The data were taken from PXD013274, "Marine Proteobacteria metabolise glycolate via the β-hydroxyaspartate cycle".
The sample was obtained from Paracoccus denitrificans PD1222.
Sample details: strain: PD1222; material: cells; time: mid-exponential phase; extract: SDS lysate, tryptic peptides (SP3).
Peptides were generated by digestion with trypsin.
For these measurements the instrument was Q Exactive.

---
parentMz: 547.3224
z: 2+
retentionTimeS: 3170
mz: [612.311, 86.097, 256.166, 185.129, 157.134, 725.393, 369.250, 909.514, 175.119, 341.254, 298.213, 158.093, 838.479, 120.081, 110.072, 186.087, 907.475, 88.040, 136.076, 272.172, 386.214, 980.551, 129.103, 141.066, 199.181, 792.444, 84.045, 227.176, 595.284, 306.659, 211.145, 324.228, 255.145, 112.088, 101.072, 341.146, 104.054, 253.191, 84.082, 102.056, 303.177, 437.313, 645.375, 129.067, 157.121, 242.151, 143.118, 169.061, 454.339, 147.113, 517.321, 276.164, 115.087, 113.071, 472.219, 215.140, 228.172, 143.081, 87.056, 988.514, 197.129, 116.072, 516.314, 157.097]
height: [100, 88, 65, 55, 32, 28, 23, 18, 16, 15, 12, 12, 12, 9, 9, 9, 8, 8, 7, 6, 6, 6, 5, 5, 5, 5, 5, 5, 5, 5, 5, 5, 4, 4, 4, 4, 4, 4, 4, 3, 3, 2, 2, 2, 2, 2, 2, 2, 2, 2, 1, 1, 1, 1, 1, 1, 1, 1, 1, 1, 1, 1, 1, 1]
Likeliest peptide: IAALLPENPR
ID confidence: firm, 99%
Formula: C49H84N14O14
Calculated mass: 1092.6291 Da
Error: +1.0 ppm
Share of listed intensity explained: 83%
Bond coverage: 8 of 9
Observed mass: 1092.630 Da
Residues whose order the peaks leave open: P6-E7
Ion assignments: 612.311: y5, 86.097: Imm-L/I, 256.166: b3, 185.129: b2, 157.134: a2, 725.393: y6, 369.250: b4, 909.514: y8, 175.119: y1, 341.254: a4, 298.213: ALL internal, 158.093: y1-NH3, 838.479: y7, 272.172: y2, 386.214: y3, 980.551: y9, 199.181: LL-CO internal, 84.045: Imm-E-H2O, 227.176: LL internal, 595.284: y5-NH3, 306.659: y5++, 211.145: LP internal, 324.228: LLP internal, 255.145: y2-NH3, 112.088: Imm-R-NH3, 341.146: PEN internal, 102.056: Imm-E, 115.087: AA-CO internal, 228.172: a3, 143.081: AA internal, 87.056: Imm-N